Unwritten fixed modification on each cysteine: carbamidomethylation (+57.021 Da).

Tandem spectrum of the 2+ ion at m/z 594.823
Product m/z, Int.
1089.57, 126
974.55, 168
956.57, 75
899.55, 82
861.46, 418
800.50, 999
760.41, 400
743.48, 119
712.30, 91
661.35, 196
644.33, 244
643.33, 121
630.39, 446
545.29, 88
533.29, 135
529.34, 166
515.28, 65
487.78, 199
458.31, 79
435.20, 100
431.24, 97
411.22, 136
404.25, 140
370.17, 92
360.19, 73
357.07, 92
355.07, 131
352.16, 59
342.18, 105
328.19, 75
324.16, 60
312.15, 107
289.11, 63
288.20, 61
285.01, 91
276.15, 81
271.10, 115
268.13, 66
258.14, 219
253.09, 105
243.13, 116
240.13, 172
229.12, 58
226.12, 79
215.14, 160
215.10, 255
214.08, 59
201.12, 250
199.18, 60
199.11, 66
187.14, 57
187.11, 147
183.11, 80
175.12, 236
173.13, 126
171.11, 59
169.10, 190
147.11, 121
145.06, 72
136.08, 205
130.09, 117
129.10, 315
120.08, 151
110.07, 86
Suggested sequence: VDLTVQEKEK - 0.99
Mods: none; Theoretical neutral mass: 1187.6398 Da; Bond coverage: 9 of 9; Organism: Homo sapiens; Neutral mass: 1187.631 Da; Residues the ladder does not order: none
Ions assigned: 129.10: y_1-H2O; 130.09: y_1-NH3; 147.11: y_1; 187.11: a_2; 215.10: b_2; 258.14: y_2-H2O; 276.15: y_2; 328.19: b_3; 404.25: y_3; 411.22: b_4-H2O; 431.24: y_7++; 487.78: y_8++; 515.28: y_4-H2O; 533.29: y_4; 545.29: y_9++; 643.33: y_5-H2O; 644.33: y_5-NH3; 661.35: y_5; 760.41: y_6; 861.46: y_7; 974.55: y_8; 1089.57: y_9

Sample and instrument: The analysed material came from Homo sapiens. Method used for fragmentation: HCD.